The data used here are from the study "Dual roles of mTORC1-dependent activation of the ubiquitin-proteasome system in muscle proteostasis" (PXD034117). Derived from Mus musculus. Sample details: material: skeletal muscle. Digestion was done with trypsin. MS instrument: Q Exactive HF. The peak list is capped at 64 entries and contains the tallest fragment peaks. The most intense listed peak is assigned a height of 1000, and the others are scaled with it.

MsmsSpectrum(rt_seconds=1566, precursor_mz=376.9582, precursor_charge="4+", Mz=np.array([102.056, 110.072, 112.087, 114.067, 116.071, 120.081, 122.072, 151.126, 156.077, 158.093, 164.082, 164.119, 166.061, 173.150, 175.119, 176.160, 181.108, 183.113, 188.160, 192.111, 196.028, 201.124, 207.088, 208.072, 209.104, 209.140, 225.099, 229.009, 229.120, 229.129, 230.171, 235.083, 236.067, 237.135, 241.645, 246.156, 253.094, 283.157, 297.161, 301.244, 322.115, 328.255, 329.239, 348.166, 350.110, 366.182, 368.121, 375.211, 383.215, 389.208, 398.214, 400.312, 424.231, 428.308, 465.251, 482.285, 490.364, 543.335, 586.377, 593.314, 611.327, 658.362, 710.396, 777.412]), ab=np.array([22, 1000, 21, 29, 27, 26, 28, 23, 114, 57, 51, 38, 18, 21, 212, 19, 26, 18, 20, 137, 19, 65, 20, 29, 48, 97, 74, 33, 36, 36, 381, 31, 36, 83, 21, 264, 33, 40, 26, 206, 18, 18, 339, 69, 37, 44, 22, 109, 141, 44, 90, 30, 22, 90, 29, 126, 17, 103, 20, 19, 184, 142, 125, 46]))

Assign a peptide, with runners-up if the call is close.
[TMT6plex]-VVDDHVEVHAR - 99%

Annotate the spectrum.
mz,ion
110.072,imm. H
230.171,whole tag
329.239,b1
246.156,y2
175.119,y1
301.244,a1
611.327,y5
658.362,b4
383.215,y3
192.111,y3 2+
482.285,y4
710.396,y6
543.335,b3
209.140,internal HV-CO
428.308,b2
398.214,b5 2+
237.135,internal HV
225.099,internal DH-CO
201.124,internal VE-CO
158.093,y1-NH3
209.104,internal HA
777.412,b5-H2O
389.208,b5-H2O 2+
283.157,y7 3+
229.120,internal VE
229.129,y2-NH3
253.094,internal DH
400.312,a2
297.161,y5-H2O 2+
181.108,internal HA-CO
102.056,imm. E
424.231,y7 2+
368.121,internal DDH
112.087,imm. R-NH3
241.645,y4 2+
593.314,y5-H2O

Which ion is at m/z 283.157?
mz=283.157; ion=y7 3+; description=the last 7 residues (HVEVHAR), charge 3+

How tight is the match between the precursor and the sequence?
The computed m/z is 376.9572; the error is therefore +2.7 ppm.